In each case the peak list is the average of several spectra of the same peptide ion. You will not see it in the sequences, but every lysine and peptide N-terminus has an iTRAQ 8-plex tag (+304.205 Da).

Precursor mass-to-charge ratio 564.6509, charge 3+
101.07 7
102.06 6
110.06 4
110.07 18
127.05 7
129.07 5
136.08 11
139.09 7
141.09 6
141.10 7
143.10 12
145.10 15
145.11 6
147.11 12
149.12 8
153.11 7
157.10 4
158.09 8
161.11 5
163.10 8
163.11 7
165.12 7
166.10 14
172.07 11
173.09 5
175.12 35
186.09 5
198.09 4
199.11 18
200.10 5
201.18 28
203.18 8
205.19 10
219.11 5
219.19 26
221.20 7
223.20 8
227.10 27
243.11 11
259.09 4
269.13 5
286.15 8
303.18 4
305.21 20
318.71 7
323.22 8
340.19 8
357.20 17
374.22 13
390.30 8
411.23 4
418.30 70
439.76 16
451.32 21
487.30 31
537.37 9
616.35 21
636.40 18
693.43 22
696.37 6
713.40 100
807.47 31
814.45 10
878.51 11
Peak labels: [(175.12, "y1 +R"), (303.18, "y2 +Q"), (374.22, "y3 +A"), (487.30, "y4 +L"), (616.35, "y5 +E"), (713.40, "y6 +P"), (357.20, "y6++"), (814.45, "y7 +T"), (418.30, "b1 +L"), (636.40, "b3 +FA"), (693.43, "b4 +G"), (807.47, "b5 +N"), (878.51, "b6 +A"), (158.09, "y1-NH3"), (286.15, "y2-NH3"), (696.37, "y6-NH3"), (390.30, "a1"), (537.37, "a2"), (129.07, "int AG"), (145.10, "int AT-CO"), (172.07, "int GN"), (173.09, "int AT"), (186.09, "int NA"), (199.11, "int TP"), (200.10, "int AQ"), (219.11, "int FA"), (227.10, "int PE"), (243.11, "int AGN"), (340.19, "int PEL"), (411.23, "int PELA"), (101.07, "imm Q"), (102.06, "imm E"), (305.21, "whole tag")]
Matches:
1) LFAGNATPELAQR - 99%
Theoretical neutral mass: 1690.9309 Da
Explained intensity: 66%
Cleavages seen: 11 of 12
Source protein: Ribose-phosphate pyrophosphokinase (prs, P0A717)
Position in protein: 6-18
Residues whose order the peaks leave open: F2-A3

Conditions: The sample was prepared from Escherichia coli. MS/MS fragmentation: HCD.